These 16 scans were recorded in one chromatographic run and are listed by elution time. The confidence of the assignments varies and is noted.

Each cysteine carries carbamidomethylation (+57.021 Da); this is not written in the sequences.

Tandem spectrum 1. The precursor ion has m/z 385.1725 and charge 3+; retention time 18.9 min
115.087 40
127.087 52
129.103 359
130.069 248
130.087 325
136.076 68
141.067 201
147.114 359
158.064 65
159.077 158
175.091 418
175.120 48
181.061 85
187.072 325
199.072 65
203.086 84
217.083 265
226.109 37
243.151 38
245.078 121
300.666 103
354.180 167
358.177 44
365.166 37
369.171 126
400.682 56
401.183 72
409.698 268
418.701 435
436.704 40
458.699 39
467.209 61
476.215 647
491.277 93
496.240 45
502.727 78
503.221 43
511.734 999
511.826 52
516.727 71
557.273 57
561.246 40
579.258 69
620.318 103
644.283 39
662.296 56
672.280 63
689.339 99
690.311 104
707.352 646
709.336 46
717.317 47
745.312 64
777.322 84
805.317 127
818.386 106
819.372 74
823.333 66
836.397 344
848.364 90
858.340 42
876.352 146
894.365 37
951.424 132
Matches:
  MADESERGMK - high
Modified residues: none | Precursor mass error: +4.6 ppm | Bonds covered: 8 of 9 | Order taken from the database: R7-G8
Marked peaks: 129.10 = y1-H2O | 130.09 = y1-NH3 | 147.11 = y1 | 159.08 = internal-AD-CO | 175.09 = a2 | 187.07 = internal-AD | 199.07 = internal-ES-H2O | 203.09 = b2 | 217.08 = internal-ES | 245.08 = internal-DE | 354.18 = y6++ | 409.70 = y7-H2O++ | 418.70 = y7++ | 467.21 = y8-H2O++ | 476.22 = y8++ | 491.28 = y4 | 502.73 = y9-H2O++ | 503.22 = y9-NH3++ | 511.73 = y9++ | 620.32 = y5 | 689.34 = y6-H2O | 707.35 = y6 | 818.39 = y7-H2O | 819.37 = y7-NH3 | 836.40 = y7 | 848.36 = a8 | 858.34 = b8-H2O | 876.35 = b8 | 951.42 = y8

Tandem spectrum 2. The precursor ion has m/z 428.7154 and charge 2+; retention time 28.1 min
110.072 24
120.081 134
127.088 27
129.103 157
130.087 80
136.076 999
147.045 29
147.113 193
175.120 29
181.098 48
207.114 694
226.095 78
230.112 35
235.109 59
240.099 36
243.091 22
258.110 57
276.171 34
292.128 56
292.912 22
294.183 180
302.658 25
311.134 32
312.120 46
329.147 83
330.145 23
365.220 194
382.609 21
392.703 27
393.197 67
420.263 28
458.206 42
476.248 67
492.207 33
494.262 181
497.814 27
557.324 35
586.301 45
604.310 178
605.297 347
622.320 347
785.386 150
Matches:
  AYQEAFK - high
Modified residues: none | Precursor mass error: +4.2 ppm | Bonds covered: 6 of 6 | Order taken from the database: none
Marked peaks: 120.08 = F immonium | 129.10 = y1-H2O | 130.09 = y1-NH3 | 136.08 = Y immonium | 147.11 = y1 | 207.11 = a2 | 230.11 = internal-QE-CO | 235.11 = b2 | 240.10 = internal-QE-H2O | 258.11 = internal-QE | 276.17 = y2-H2O | 292.13 = internal-YQ | 294.18 = y2 | 302.66 = y5-H2O++ | 311.13 = internal-QEA-H2O | 329.15 = internal-QEA | 365.22 = y3 | 393.20 = y6++ | 476.25 = y4-H2O | 492.21 = b4 | 494.26 = y4 | 604.31 = y5-H2O | 605.30 = y5-NH3 | 622.32 = y5 | 785.39 = y6

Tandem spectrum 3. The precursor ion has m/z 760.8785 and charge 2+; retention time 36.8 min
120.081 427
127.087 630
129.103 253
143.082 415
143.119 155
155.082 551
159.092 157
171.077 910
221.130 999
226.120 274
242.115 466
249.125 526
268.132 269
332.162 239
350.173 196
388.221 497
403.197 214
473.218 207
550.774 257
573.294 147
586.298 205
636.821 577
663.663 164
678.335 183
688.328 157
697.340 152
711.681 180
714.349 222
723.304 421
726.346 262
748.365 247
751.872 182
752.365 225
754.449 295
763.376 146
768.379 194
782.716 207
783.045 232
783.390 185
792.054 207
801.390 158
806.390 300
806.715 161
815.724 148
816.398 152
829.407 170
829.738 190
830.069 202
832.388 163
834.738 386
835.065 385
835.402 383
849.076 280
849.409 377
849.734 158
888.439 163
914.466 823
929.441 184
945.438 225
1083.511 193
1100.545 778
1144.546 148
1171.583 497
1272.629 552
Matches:
  TFTAWCNSHLRK - fairly high
Modified residues: only the fixed ones | Precursor mass error: +4.6 ppm | Bonds covered: 4 of 11 | Order taken from the database: T1-F2, C6-K12
Marked peaks: 120.08 = F immonium | 129.10 = y1-H2O | 159.09 = W immonium | 221.13 = a2 | 249.13 = b2 | 332.16 = b3-H2O | 350.17 = b3 | 403.20 = b4-H2O | 550.77 = y8++ | 586.30 = y9++ | 636.82 = y10++ | 751.87 = prec-H2O++ | 752.37 = prec-NH3++ | 914.47 = y7 | 1083.51 = y8-NH3 | 1100.55 = y8 | 1171.58 = y9 | 1272.63 = y10

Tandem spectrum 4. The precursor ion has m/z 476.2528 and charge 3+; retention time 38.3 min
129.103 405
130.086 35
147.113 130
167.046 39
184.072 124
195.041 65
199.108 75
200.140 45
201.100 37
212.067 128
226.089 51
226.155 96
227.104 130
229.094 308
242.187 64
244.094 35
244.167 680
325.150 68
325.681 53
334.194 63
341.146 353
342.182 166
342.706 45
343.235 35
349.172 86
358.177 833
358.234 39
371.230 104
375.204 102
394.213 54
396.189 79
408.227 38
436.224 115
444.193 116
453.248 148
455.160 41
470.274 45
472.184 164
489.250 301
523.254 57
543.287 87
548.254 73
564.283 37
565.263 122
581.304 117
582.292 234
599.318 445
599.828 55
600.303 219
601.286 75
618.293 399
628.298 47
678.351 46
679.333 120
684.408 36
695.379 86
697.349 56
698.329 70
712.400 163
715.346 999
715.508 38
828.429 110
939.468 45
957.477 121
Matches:
  NNLKELPENMPK - high
Modified residues: none | Precursor mass error: +5.6 ppm | Bonds covered: 10 of 11 | Order taken from the database: none
Marked peaks: 129.10 = y1-H2O | 130.09 = y1-NH3 | 147.11 = y1 | 199.11 = internal-PE-CO | 201.10 = a2 | 212.07 = b2-NH3 | 226.16 = y2-H2O | 227.10 = internal-PE | 229.09 = b2 | 242.19 = internal-LK | 244.09 = internal-EN | 244.17 = y2 | 325.15 = b3-NH3 | 341.15 = internal-PEN | 342.18 = b3 | 349.17 = y6-H2O++ | 358.18 = y6++ | 371.23 = internal-LKE | 375.20 = y3 | 453.25 = b4-NH3 | 470.27 = b4 | 472.18 = internal-PENM | 489.25 = y4 | 543.29 = y9++ | 581.30 = b5-H2O | 582.29 = b5-NH3 | 599.32 = b5 | 599.83 = y10++ | 618.29 = y5 | 684.41 = a6 | 695.38 = b6-NH3 | 712.40 = b6 | 715.35 = y6 | 828.43 = y7 | 939.47 = y8-H2O | 957.48 = y8

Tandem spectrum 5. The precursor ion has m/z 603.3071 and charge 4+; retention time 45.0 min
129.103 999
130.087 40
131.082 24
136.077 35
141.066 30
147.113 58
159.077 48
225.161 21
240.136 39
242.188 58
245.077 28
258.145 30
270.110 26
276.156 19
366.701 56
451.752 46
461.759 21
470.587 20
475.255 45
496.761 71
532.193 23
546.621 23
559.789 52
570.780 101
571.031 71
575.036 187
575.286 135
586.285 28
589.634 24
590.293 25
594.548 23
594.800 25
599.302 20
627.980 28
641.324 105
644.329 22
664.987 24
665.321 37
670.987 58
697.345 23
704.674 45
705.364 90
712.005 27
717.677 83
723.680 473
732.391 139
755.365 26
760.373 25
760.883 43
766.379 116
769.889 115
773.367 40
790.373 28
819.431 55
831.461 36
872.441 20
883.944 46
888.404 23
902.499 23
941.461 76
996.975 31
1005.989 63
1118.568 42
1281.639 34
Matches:
  KSPDQEGGRSHLSAENQILSEK - low
Marked peaks: 129.10 = y1-H2O | 130.09 = y1-NH3 | 147.11 = y1 | 258.15 = y2-H2O | 276.16 = y2 | 559.79 = y10++ | 755.37 = b21+++ | 790.37 = b15++ | 831.46 = y7 | 1118.57 = y10

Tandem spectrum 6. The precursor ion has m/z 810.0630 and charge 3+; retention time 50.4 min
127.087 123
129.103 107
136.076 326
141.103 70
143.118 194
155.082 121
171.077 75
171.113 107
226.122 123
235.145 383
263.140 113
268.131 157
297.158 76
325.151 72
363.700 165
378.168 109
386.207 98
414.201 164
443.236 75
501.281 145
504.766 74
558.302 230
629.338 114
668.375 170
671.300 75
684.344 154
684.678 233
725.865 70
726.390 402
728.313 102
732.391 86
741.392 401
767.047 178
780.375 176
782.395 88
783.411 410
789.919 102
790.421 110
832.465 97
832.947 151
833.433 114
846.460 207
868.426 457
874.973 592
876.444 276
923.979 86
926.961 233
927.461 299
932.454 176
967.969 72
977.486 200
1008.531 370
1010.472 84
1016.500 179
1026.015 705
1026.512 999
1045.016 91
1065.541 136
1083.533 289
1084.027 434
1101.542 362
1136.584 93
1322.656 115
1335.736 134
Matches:
  VYDPTTSTLNVRWDHAEGNPR - fairly high
Modified residues: none | Precursor mass error: +4.3 ppm | Bonds covered: 9 of 20 | Order taken from the database: V1-Y2, S7-T8, N10-D14, H15-E17, G18-R21
Marked peaks: 136.08 = Y immonium | 235.15 = a2 | 263.14 = b2 | 378.17 = b3 | 443.24 = y4 | 684.34 = y18+++ | 684.68 = y18+++ M+1 | 725.87 = y12++ | 780.38 = y7 | 782.40 = y13++ | 876.44 = y15++ | 926.96 = y16++ | 927.46 = y16++ M+1 | 977.49 = y17++ | 1026.02 = y18++ | 1026.51 = y18++ M+1 | 1083.53 = y19++ | 1084.03 = y19++ M+1

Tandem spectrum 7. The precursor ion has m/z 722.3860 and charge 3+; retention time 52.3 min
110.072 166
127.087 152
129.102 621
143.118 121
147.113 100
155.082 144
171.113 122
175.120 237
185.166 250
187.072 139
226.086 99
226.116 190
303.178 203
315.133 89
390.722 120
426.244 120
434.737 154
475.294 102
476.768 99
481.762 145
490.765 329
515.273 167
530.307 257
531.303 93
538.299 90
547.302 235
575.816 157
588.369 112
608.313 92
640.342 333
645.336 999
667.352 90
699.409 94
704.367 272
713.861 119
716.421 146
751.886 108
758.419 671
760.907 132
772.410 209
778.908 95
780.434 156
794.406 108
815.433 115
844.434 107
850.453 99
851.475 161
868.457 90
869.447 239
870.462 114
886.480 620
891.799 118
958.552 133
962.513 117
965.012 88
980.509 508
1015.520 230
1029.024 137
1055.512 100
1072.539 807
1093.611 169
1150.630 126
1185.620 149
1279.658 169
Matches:
  KKHADTVAELGEQIDNLQR - high
Modified residues: none | Precursor mass error: +5.8 ppm | Bonds covered: 12 of 18 | Order taken from the database: H3-V7, N16-L17
Marked peaks: 110.07 = H immonium | 129.10 = b2++ | 143.12 = internal-VA-CO | 171.11 = internal-VA | 175.12 = y1 | 187.07 = internal-AD | 303.18 = y2 | 315.13 = internal-GEQ | 390.72 = b7++ | 426.24 = b8++ | 434.74 = y7-H2O++ | 481.76 = b9-H2O++ | 490.77 = b9++ | 530.31 = y4 | 538.30 = b10-H2O++ | 547.30 = b10++ | 575.82 = b11++ | 640.34 = b12++ | 645.34 = y5 | 704.37 = b13++ | 758.42 = y6 | 760.91 = b14++ | 780.43 = b7 | 851.48 = b8 | 868.46 = y7-H2O | 869.45 = y7-NH3 | 886.48 = y7 | 962.51 = b9-H2O | 980.51 = b9 | 1015.52 = y8 | 1055.51 = y9-NH3 | 1072.54 = y9 | 1093.61 = b10 | 1150.63 = b11 | 1185.62 = y10 | 1279.66 = b12

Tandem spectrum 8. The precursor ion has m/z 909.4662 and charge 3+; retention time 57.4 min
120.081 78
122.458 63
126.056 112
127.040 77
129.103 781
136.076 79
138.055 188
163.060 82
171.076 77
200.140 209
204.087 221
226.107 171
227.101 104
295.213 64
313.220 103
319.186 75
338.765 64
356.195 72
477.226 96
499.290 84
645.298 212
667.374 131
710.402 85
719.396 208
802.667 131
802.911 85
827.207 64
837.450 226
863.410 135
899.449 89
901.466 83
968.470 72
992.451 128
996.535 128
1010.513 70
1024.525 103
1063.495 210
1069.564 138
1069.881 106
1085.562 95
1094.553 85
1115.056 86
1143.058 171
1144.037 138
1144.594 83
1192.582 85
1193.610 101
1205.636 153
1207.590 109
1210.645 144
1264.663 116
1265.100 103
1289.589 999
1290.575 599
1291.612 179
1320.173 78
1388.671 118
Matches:
  AKLEGPEAEVSVKVPEAEGSIEGGGMR - low
  AKIEGPEAEVSVKVPEAEGSIEGGGMR - low
The I/L forms fit the peaks equally well.
Marked peaks (first sequence): 200.14 = b2 | 295.21 = b3-H2O | 313.22 = b3 | 477.23 = y5 | 499.29 = b5 | 645.30 = y13++ | 710.40 = b14-H2O++ | 719.40 = b14++ | 863.41 = y9 | 901.47 = y18++ | 992.45 = y10 | 1024.53 = b10 | 1063.50 = y11 | 1094.55 = b11-NH3 | 1143.06 = y23++ | 1193.61 = b12-NH3 | 1207.59 = y24++ | 1210.65 = b12 | 1289.59 = y13 | 1388.67 = y14

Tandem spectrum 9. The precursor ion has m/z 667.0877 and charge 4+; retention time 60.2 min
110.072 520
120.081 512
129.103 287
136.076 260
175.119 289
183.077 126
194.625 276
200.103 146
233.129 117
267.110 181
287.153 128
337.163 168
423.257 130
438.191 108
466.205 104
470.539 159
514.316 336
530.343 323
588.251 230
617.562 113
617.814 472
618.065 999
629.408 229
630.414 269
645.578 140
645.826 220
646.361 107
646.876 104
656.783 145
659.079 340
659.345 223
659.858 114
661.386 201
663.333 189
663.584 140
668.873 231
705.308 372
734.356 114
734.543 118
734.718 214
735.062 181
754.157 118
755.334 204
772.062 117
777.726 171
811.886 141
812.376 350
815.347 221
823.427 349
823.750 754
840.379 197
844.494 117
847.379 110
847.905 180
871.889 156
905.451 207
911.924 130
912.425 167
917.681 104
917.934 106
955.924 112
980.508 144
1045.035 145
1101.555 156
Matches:
  AQHELEEAEERADIAESQVNKLR - fairly high
Modified residues: none | Precursor mass error: +4.3 ppm | Bonds covered: 7 of 22 | Order taken from the database: A1-Q2, L5-E16, S17-Q18, N20-L22
Marked peaks: 110.07 = H immonium | 175.12 = y1 | 183.08 = b2-NH3 | 200.10 = b2 | 337.16 = b3 | 466.21 = b4 | 530.34 = y4 | 629.41 = y5 | 844.49 = y7

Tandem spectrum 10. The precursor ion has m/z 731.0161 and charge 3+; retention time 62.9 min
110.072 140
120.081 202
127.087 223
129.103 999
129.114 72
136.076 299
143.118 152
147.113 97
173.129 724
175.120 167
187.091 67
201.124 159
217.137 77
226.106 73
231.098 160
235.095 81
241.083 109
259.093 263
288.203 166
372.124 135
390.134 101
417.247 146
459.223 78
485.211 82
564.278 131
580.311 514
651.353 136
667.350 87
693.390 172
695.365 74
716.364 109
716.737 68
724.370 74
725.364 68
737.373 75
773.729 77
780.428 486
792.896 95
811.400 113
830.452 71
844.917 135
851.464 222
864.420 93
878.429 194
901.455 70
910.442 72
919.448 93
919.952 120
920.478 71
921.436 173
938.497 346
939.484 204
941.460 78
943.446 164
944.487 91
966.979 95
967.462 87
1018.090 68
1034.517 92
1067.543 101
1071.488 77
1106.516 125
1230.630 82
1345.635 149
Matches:
  EEMLSQKDYESASLYEIR - high
Modified residues: none | Precursor mass error: +5.2 ppm | Bonds covered: 14 of 17 | Order taken from the database: S5-Q6, D8-Y9
Marked peaks: 129.11 = R immonium | 136.08 = Y immonium | 173.13 = internal-LS-CO | 175.12 = y1 | 201.12 = internal-LS | 231.10 = a2 | 241.08 = b2-H2O | 259.09 = b2 | 288.20 = y2 | 372.12 = b3-H2O | 390.13 = b3 | 417.25 = y3 | 459.22 = internal-SQKD | 485.21 = b4-H2O | 580.31 = y4 | 693.39 = y5 | 737.37 = y12++ | 780.43 = y6 | 844.92 = y14++ | 851.46 = y7 | 901.46 = y15++ | 920.48 = y8-H2O | 938.50 = y8 | 966.98 = y16++ | 1067.54 = y9 | 1345.64 = y11

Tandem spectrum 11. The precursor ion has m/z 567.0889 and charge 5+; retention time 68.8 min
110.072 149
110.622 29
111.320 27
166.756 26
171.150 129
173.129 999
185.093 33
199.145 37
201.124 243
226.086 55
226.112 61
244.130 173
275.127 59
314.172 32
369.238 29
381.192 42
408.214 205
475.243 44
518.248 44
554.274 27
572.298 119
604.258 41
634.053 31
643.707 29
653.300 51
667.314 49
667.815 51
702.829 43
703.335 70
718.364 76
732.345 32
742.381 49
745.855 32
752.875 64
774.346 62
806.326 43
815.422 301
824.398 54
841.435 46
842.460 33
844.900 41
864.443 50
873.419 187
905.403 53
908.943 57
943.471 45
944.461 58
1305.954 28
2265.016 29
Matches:
  SIVVDFFHCPPPHAVGQGAPSLHHPQ - fairly high
Modified residues: only the fixed ones | Precursor mass error: +11.3 ppm | Bonds covered: 7 of 25 | Order taken from the database: S1-I2, V3-Q17, G18-A19, S21-L22, P25-Q26
Marked peaks: 110.07 = H immonium | 171.15 = internal-VV-CO | 173.13 = a2 | 185.09 = internal-PS | 199.15 = internal-VV | 201.12 = b2 | 244.13 = y2 | 275.13 = internal-HH | 314.17 = internal-VVD | 381.19 = y3 | 408.21 = y7++ | 475.24 = internal-SLHH | 518.25 = y4 | 572.30 = internal-PSLHH | 718.36 = y6 | 815.42 = y7 | 943.47 = y9

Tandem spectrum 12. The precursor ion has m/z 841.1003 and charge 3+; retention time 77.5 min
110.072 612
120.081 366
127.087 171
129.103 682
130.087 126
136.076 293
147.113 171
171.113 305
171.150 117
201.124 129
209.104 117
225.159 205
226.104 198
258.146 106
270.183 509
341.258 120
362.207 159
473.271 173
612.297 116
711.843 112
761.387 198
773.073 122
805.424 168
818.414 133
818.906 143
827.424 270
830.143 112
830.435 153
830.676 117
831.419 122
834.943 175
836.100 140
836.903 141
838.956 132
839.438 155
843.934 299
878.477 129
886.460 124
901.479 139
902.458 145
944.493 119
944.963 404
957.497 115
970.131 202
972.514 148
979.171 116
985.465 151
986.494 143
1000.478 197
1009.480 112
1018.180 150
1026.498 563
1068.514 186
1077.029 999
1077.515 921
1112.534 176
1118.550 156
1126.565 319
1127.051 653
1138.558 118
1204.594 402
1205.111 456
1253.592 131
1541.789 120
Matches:
  IGVVTYSDQPRTAFFLNSYSQK - high
Modified residues: none | Precursor mass error: +5.6 ppm | Bonds covered: 12 of 21 | Order taken from the database: I1-G2, S7-D8, Q9-T12, A13-F14, L16-N17, S18-Y19, S20-Q21
Marked peaks: 120.08 = F immonium | 129.10 = y1-H2O | 130.09 = y1-NH3 | 136.08 = Y immonium | 147.11 = y1 | 171.11 = b2 | 258.15 = y2-NH3 | 270.18 = b3 | 362.21 = y3 | 612.30 = y5 | 834.94 = y14-H2O++ | 839.44 = y7 | 843.93 = y14++ | 944.96 = y16++ | 986.49 = y8 | 1026.50 = y17++ | 1068.51 = y18-NH3++ | 1077.03 = y18++ | 1126.57 = y19++ | 1204.59 = y10 | 1541.79 = y13-NH3

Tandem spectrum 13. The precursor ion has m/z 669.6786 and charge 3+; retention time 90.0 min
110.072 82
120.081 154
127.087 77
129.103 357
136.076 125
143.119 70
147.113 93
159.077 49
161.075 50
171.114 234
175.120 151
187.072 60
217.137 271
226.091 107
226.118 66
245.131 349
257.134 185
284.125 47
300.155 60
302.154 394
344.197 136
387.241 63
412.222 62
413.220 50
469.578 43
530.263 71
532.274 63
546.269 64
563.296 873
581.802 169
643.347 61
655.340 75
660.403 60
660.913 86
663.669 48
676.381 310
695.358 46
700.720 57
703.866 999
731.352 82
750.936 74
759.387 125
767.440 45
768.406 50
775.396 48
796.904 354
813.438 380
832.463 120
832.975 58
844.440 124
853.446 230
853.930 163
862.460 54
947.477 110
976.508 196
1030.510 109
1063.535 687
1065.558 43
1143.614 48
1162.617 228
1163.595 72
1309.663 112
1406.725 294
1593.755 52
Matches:
  LGMLGEPFVSYHLPYQR - high
Modified residues: none | Precursor mass error: +2.8 ppm | Bonds covered: 13 of 16 | Order taken from the database: G5-E6, P14-Q16
Marked peaks: 110.07 = H immonium | 120.08 = F immonium | 136.08 = Y immonium | 143.12 = a2 | 159.08 = internal-GE-CO | 171.11 = b2 | 175.12 = y1 | 187.07 = internal-GE | 217.14 = internal-ML-CO | 245.13 = internal-ML | 284.13 = internal-GEP | 300.16 = internal-LGE | 302.15 = b3 | 344.20 = internal-PFV | 532.27 = y8++ | 546.27 = y4-NH3 | 563.30 = y4 | 581.80 = y9++ | 655.34 = y10++ | 663.67 = prec-H2O+++ | 676.38 = y5 | 695.36 = y11-NH3++ | 703.87 = y11++ | 731.35 = internal-PFVSYH | 759.39 = y12-H2O++ | 796.90 = y13++ | 813.44 = y6 | 844.44 = y14-H2O++ | 853.45 = y14++ | 947.48 = y16++ | 976.51 = y7 | 1063.54 = y8 | 1162.62 = y9 | 1309.66 = y10 | 1406.73 = y11

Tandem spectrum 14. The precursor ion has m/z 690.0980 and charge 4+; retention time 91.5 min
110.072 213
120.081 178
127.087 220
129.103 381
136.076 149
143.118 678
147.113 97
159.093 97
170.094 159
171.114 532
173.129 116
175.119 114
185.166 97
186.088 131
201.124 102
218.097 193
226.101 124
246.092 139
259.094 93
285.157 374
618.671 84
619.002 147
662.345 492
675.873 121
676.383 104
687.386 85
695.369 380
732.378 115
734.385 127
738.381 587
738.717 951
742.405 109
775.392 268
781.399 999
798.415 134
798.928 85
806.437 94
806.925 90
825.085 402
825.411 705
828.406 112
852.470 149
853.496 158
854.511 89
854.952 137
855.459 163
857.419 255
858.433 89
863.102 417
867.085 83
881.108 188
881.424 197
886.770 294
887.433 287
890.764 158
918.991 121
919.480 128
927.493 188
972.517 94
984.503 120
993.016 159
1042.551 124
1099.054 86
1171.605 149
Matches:
  VANMEEVMQLEFGRGFTYNRPLR - high
Modified residues: none | Precursor mass error: +3.7 ppm | Bonds covered: 11 of 22 | Order taken from the database: Q9-L10, F12-L22
Marked peaks: 120.08 = F immonium | 136.08 = Y immonium | 143.12 = a2 | 171.11 = b2 | 175.12 = y1 | 186.09 = internal-AN | 218.10 = internal-NM-CO | 246.09 = internal-NM | 259.09 = internal-EE | 285.16 = b3 | 618.67 = y15+++ | 619.00 = y15+++ M+1 | 662.35 = y16+++ | 695.37 = y17+++ | 738.38 = y18+++ | 738.72 = y18+++ M+1 | 742.41 = y12++ | 781.40 = y19+++ | 798.42 = y13-NH3++ | 806.93 = y13++ | 825.09 = y20+++ | 825.41 = y20+++ M+1 | 854.95 = y14-NH3++ | 855.46 = y14-NH3++ M+1 | 863.10 = y21+++ | 886.77 = y22+++ | 918.99 = y15-NH3++ | 927.49 = y15++ | 984.50 = y16-NH3++ | 993.02 = y16++ | 1042.55 = y17++ | 1171.61 = y19++

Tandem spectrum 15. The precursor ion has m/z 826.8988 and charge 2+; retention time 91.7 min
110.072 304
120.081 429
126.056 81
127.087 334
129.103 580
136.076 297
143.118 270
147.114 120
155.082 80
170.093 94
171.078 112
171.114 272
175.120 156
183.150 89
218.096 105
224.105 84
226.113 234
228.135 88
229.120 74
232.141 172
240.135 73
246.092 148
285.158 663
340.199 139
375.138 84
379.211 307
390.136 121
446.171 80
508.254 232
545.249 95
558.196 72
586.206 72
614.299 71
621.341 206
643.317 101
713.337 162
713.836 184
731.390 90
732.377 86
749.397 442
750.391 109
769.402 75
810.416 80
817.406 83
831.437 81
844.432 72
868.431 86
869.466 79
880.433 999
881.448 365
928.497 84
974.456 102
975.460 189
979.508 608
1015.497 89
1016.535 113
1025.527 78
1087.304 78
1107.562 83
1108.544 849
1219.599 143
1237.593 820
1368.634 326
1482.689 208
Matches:
  VANMEEVMQLEFGR - high
Modified residues: none | Precursor mass error: +8.0 ppm | Bonds covered: 12 of 13 | Order taken from the database: V1-A2
Marked peaks: 120.08 = F immonium | 143.12 = a2 | 171.11 = b2 | 175.12 = y1 | 218.10 = internal-NM-CO | 229.12 = internal-EV | 232.14 = y2 | 246.09 = internal-NM | 285.16 = b3 | 375.14 = internal-NME | 379.21 = y3 | 390.14 = internal-MEE | 446.17 = internal-ANME | 508.25 = y4 | 621.34 = y5 | 731.39 = y6-H2O | 732.38 = y6-NH3 | 749.40 = y6 | 880.43 = y7 | 979.51 = y8 | 1108.54 = y9 | 1237.59 = y10 | 1368.63 = y11 | 1482.69 = y12

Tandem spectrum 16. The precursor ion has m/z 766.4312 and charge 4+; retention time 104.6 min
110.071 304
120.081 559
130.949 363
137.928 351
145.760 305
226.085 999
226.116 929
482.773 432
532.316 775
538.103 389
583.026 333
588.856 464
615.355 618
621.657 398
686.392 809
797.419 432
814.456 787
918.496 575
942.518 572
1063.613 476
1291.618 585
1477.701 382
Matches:
  IAENVPQVLVLLAAGPSVDSFQQAANALAR - low
Marked peaks: 120.08 = F immonium | 615.36 = y6 | 686.39 = y7 | 797.42 = y8-NH3 | 814.46 = y8 | 942.52 = y9 | 1063.61 = b10 | 1291.62 = y12

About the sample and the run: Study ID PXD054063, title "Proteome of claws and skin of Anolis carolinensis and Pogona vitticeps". Species listed for the study: Anolis carolinensis and Pogona vitticeps. The study tests whether genes linked to claws (hair keratin homologs and epidermal differentiation complex genes EDYM1 and EDCCs) are expressed as proteins in lizard claws. Claws or claw-bearing toes and skin of the green anole and bearded dragon were compared by shotgun proteomics. Sample details: material: back skin. The sample was digested using trypsin. Fragmentation by HCD; spectra measured on Orbitrap Exploris 480.